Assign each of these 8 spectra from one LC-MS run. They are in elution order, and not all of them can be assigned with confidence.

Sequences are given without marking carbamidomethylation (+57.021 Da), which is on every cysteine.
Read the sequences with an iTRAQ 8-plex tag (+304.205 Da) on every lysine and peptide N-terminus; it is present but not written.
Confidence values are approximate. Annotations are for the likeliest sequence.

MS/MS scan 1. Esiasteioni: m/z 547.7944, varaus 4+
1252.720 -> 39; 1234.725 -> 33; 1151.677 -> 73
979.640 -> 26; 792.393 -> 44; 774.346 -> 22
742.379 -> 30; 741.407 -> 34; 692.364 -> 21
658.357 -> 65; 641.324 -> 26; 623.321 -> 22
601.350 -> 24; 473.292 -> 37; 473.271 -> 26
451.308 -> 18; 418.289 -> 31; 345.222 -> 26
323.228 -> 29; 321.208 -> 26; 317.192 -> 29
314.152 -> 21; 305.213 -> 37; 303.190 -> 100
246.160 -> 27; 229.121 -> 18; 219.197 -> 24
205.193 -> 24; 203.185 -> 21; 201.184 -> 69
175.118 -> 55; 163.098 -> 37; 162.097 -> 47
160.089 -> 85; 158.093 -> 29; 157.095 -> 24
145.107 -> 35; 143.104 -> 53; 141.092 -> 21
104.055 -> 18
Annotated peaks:
104.055 → immonium M
158.093 → y1-NH3
175.118 → y1
246.160 → y2
305.213 → cleaved tag
345.222 → y3
418.289 → b1
473.292 → y4
601.350 → y5
641.324 → y6-NH3
658.357 → y6
979.640 → b3
1151.677 → b5
1234.725 → b6-H2O
1252.720 → b6
First choice: LKEGDTMM(ox)GQQVAR (confidence 0.60); LKEGDTM(ox)MGQQVAR (confidence 0.35)
Organism: Felis catus
Measured neutral mass: 2187.148 Da

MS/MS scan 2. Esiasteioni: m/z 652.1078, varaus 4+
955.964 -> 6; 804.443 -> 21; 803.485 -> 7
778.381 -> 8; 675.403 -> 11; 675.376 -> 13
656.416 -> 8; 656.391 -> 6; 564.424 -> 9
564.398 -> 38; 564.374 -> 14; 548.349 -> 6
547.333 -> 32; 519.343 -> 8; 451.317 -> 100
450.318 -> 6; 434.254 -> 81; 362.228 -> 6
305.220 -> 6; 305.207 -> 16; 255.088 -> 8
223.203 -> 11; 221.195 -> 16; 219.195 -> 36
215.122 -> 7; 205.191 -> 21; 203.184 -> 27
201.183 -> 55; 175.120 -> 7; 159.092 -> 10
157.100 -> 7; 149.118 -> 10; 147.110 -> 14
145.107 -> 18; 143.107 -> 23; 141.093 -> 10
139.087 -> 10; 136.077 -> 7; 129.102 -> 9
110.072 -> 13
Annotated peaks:
434.254 → b1
451.317 → y1
519.343 → a2
547.333 → b2
564.398 → y2
675.403 → b3
778.381 → DKDD internal
804.443 → b4
955.964 → b11-H2O^2+
First choice: ELQEMDKDDESLIK (confidence 0.90)
Organism: Felis catus
Measured neutral mass: 2604.402 Da

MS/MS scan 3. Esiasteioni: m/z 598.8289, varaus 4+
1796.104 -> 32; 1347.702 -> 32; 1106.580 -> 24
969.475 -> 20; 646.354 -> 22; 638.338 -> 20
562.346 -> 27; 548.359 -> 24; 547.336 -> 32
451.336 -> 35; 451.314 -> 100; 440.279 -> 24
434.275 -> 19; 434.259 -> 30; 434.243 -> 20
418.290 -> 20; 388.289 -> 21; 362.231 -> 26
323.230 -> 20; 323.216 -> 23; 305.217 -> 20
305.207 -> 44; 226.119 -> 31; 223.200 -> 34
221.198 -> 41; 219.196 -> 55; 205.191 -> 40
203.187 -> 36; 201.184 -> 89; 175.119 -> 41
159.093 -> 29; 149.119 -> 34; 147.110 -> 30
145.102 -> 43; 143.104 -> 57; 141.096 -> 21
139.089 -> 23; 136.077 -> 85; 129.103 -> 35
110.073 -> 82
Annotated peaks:
110.073 → immonium H
451.314 → y1
562.346 → y2-NH3
638.338 → b3
1106.580 → b7
1347.702 → b9
First choice: FDAMSLHIQPQVAAQK (confidence 0.90)
Organism: Felis catus
Measured neutral mass: 2391.286 Da

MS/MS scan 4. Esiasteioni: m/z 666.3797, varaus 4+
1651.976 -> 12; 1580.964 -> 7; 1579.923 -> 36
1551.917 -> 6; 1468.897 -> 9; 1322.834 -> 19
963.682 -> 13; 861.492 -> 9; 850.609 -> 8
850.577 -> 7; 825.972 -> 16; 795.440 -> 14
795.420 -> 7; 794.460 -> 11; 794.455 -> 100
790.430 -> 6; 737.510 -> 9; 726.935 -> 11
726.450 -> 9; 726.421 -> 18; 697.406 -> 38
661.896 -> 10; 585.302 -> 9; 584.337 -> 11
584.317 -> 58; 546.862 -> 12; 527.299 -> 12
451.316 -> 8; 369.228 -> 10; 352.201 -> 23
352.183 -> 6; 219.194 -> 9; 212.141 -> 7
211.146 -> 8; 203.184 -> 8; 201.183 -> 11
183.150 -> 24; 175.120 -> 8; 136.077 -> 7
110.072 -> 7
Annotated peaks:
175.120 → y1
183.150 → PL-CO internal
211.146 → PL internal
352.201 → y3-NH3
369.228 → y3
527.299 → y5
546.862 → b4^2+
584.317 → y6
697.406 → y7
726.421 → b7^2+
737.510 → b1
794.455 → y8
825.972 → b9^2+
850.609 → b2
861.492 → b10^2+
963.682 → b3
1322.834 → b6
1551.917 → a8
1579.923 → b8
First choice: KLLETEEQAAFPLGGTPPR (confidence 0.99)
Organism: Felis catus
Measured neutral mass: 2661.490 Da

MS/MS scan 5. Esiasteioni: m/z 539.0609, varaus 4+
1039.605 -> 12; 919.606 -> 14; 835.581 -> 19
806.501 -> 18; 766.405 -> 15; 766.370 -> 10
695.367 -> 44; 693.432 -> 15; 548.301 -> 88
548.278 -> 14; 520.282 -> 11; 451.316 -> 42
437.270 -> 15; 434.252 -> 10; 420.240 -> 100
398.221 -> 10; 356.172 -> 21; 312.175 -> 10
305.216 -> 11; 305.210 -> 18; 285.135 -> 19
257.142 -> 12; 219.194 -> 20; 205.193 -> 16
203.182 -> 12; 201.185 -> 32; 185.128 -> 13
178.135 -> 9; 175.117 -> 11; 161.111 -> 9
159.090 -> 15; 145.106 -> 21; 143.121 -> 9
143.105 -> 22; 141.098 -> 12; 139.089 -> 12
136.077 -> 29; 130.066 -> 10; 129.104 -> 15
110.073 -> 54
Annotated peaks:
110.073 → immonium H
185.128 → AL internal
257.142 → FH-CO internal
285.135 → FH internal
356.172 → AFH internal
398.221 → FHL internal
420.240 → b1
451.316 → y1
548.301 → b2
693.432 → y3
695.367 → b3
766.405 → b4
806.501 → y4
919.606 → y5
1039.605 → y6-NH3
First choice: DQFALAFHLINQK (confidence 0.99)
Organism: Felis catus
Measured neutral mass: 2152.214 Da

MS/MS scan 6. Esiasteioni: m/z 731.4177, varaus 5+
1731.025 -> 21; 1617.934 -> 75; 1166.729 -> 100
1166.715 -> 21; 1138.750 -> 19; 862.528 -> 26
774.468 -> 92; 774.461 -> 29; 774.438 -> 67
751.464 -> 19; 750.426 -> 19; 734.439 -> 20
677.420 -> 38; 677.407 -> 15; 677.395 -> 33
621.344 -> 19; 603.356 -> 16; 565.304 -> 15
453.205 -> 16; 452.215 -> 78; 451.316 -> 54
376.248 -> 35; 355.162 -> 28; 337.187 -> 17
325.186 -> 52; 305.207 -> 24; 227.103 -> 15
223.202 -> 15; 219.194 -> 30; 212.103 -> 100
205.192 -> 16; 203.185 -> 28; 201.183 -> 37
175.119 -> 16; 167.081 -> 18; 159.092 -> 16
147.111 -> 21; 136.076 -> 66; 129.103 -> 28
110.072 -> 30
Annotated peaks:
136.076 → immonium Y
325.186 → LPN internal
337.187 → PPAA internal
355.162 → PAAD internal
376.248 → b1
451.316 → y1
452.215 → PPAAD internal
621.344 → b4
677.420 → y3
734.439 → b5
774.468 → y4
1166.729 → b6
1617.934 → b11
1731.025 → b12
First choice: ASASLKPPAADLFTSVLPNIYNPPEK (confidence 0.90)
Organism: Felis catus
Measured neutral mass: 3652.052 Da

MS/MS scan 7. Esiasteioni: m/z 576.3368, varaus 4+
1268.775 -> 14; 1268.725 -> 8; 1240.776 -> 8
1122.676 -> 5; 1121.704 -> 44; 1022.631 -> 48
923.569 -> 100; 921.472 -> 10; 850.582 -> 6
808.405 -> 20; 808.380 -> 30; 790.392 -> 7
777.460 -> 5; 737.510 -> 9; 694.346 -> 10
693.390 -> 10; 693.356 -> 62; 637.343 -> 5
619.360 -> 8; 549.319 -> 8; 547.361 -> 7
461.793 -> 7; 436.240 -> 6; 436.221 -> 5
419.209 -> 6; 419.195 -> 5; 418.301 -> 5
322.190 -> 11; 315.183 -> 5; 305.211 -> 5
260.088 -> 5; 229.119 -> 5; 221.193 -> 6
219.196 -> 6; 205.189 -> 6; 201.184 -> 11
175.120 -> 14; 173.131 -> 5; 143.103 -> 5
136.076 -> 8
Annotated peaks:
175.120 → y1
229.119 → LD internal
260.088 → DGS internal
305.211 → cleaved tag
322.190 → y2
419.209 → y3-NH3
436.221 → y3
549.319 → y4
693.356 → y6
737.510 → b1
790.392 → y7-H2O
808.405 → y7
921.472 → y8
923.569 → b3
1022.631 → b4
1121.704 → b5
1240.776 → a6
1268.775 → b6
First choice: KADVVFLLDGSINFR (confidence 0.99)
Organism: Felis catus
Measured neutral mass: 2301.318 Da

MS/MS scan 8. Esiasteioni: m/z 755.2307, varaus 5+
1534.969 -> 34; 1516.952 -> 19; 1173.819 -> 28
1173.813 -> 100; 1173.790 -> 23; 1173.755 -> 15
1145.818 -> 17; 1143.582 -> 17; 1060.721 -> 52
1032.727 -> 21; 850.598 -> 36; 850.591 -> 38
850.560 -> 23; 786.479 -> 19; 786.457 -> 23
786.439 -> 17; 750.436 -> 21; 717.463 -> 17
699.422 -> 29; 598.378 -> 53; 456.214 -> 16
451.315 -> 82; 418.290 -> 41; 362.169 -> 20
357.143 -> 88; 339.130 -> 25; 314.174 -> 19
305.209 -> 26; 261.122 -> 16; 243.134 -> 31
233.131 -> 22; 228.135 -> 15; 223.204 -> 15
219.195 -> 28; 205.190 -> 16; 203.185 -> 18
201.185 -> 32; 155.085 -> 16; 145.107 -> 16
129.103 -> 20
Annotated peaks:
305.209 → cleaved tag
362.169 → PYT internal
418.290 → b1
451.315 → y1
598.378 → y2
699.422 → y3
717.463 → b7^2+
786.457 → y4
850.598 → b2
1032.727 → a4
1060.721 → b4
1143.582 → y8
1173.819 → b5
1516.952 → b8-H2O
1534.969 → b8
First choice: IKPLLPYTPGSDVAGVIEAVGDNASTFK (confidence 0.90)
Organism: Felis catus
Measured neutral mass: 3771.117 Da

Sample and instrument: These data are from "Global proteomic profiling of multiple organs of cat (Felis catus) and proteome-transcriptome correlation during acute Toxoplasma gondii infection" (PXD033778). Sample species: Felis catus. Sample conditions: time: 7 days post-infection. Proteolysis was carried out with trypsin. MS used: TripleTOF 5600.